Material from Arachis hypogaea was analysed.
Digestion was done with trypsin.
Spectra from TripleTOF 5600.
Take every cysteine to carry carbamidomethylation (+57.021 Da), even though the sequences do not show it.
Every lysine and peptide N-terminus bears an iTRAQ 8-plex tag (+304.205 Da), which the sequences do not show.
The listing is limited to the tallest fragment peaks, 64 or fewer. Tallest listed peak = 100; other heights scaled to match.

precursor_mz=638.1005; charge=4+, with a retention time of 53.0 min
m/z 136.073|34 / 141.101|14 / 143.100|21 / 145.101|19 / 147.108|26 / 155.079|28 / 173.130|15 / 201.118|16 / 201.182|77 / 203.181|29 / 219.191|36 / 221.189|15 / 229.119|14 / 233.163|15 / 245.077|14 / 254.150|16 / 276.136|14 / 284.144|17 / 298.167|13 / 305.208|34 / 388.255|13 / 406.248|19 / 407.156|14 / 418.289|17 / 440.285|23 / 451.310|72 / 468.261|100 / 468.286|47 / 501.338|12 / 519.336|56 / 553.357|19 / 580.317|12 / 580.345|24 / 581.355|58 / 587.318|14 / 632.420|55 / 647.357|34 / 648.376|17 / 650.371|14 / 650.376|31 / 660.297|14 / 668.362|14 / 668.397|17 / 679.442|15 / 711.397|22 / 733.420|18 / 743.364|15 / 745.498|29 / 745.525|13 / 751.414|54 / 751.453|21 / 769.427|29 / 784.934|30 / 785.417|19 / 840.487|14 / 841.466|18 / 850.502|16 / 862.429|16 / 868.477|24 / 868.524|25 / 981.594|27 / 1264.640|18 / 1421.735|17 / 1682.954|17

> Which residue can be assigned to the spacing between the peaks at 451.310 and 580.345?
A difference of 129.035 is observed; it matches glutamate (E), residue mass 129.043.

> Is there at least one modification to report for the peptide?
No.

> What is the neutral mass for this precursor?
The expression (m/z − 1.00728) × 4 evaluates to 2548.373 Da.

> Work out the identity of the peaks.
451.310 y1, 580.345 y2, 679.442 y3, 647.357 y8^2, 1421.735 y9, 711.397 y9^2, 784.934 y10^2, 841.466 y11^2, 468.286 b1, 581.355 b2, 668.397 b3, 769.427 b4, 868.524 b5, 981.594 b6, 650.376 b3-H2O, 751.414 b4-H2O, 850.502 b5-H2O, 440.285 a1, 553.357 a2, 136.073 imm. Y, 305.208 whole tag

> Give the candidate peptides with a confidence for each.
YLSTVLFQSIREEVEK
ID confidence: confident, 99%

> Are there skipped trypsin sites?
Count: 1. Location: after R11.